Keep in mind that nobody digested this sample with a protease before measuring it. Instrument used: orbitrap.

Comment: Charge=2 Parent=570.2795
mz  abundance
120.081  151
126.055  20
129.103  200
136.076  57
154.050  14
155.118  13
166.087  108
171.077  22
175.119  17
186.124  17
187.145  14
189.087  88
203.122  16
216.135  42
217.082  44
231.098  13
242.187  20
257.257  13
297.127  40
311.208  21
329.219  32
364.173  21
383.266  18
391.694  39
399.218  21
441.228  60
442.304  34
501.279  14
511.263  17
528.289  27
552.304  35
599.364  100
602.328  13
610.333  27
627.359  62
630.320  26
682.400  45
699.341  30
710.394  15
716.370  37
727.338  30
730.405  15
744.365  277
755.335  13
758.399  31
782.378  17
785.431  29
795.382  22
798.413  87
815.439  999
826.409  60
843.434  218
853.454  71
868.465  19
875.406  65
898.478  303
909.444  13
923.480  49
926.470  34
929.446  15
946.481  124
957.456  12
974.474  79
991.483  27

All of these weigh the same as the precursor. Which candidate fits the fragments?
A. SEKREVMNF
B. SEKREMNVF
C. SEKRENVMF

Answer: C

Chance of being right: 99%
Peak identities:
* 120.08 = Imm-F
* 166.09 = y(1)
* 189.09 = a(2)
* 217.08 = b(2)
* 297.13 = y(2)
* 364.17 = b(6)-NH3++
* 501.28 = b(4)
* 528.29 = KREN internal
* 602.33 = a(5)
* 630.32 = b(5)
* 716.37 = a(6)
* 727.34 = b(6)-NH3
* 744.37 = b(6)
* 795.38 = y(6)
* 815.44 = a(7)
* 826.41 = b(7)-NH3
* 843.43 = b(7)
* 923.48 = y(7)
* 946.48 = a(8)
* 957.46 = b(8)-NH3
* 974.47 = b(8)